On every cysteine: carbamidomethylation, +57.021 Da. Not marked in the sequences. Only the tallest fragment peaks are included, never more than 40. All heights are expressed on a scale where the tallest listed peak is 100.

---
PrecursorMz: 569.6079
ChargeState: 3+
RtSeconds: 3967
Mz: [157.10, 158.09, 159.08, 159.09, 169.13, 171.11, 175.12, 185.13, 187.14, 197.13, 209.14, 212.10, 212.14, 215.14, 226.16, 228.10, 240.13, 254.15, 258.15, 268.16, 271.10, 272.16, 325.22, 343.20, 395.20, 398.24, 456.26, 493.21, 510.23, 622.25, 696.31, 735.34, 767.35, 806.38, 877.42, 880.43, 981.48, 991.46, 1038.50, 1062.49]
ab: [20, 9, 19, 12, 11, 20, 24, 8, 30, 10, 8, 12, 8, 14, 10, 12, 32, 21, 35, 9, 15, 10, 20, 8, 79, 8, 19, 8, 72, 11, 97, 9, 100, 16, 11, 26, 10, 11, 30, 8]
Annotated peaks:
271.10  y2
622.25  y5
735.34  y6
806.38  y7
877.42  y8
991.46  y9
1062.49  y10
171.11  b2
258.15  b3
240.13  b3-H2O
Leading candidate: GLSSAASAANAAIDHVHD
Probability: 99%
Not ruled out: n/a
PTMs: none | Calculated mass: 1705.8020 Da | Explained intensity: 19% | Bond coverage: 9 of 17 | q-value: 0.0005 | Organism: Cupriavidus metallidurans

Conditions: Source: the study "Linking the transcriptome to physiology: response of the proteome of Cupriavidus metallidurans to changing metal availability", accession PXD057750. Source organism: Cupriavidus metallidurans CH34. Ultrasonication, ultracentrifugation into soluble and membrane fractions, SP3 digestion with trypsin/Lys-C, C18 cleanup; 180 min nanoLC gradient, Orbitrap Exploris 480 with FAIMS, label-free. Sample details: medium: Tris-buffered mineral salt medium with sodium gluconate. The proteins were cleaved with trypsin. Instrument used: Orbitrap Exploris 480. Fragmentation used: HCD.